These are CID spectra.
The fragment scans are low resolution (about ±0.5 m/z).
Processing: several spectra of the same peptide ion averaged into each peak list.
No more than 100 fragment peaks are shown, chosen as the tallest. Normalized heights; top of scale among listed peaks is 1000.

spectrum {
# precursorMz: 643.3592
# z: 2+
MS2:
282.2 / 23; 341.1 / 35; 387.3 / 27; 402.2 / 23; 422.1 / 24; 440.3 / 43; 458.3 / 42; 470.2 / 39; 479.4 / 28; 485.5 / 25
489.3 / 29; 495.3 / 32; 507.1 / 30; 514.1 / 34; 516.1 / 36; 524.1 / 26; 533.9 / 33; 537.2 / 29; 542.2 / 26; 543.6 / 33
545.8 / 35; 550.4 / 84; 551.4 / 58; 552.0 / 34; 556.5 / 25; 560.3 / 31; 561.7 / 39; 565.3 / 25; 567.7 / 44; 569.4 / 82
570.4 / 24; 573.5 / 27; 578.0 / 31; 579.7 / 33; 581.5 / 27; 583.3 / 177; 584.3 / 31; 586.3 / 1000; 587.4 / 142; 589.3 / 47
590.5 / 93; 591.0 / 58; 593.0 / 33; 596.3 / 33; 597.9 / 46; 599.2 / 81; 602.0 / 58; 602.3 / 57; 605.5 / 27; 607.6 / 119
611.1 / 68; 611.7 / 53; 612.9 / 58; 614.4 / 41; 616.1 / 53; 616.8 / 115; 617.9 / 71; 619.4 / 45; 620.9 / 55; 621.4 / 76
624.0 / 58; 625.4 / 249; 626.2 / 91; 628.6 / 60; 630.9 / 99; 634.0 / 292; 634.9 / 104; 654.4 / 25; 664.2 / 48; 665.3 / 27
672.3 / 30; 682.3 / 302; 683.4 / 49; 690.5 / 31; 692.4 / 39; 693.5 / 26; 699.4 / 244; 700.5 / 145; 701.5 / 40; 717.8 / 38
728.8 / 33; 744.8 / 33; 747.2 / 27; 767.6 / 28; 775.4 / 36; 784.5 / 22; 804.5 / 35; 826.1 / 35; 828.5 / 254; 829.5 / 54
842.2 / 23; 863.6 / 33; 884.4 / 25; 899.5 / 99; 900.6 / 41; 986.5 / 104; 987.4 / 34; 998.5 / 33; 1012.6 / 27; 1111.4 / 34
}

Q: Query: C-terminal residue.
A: R, that is, arginine.

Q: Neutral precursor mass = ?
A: A neutral mass of 1284.704 Da follows from (m/z − 1.00728) × 2.

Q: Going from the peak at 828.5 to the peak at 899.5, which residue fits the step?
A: Spacing 71.0 -> alanine (A), residue mass 71.0.

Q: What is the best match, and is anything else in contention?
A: VSISAEIPSNIR
How sure: 0.99

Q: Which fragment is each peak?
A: 282.2 is b3-H2O; 387.3 is b4; 402.2 is y3; 440.3 is b5-H2O; 458.3 is b5; 489.3 is y4; 550.4 is y10 2+; 569.4 is y5-NH3 or b6-H2O; 586.3 is y5; 682.3 is b7-H2O or y6-NH3; 699.4 is y6; 700.5 is y6 13C; 828.5 is y7; 829.5 is y7 13C; 884.4 is b9; 899.5 is y8; 900.6 is y8 13C; 986.5 is y9; 987.4 is y9 13C; 998.5 is b10

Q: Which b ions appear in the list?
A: b4, b5, b9 and b10.

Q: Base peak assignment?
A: It is y5 at m/z 586.3: the last 5 residues (PSNIR), charge 1+.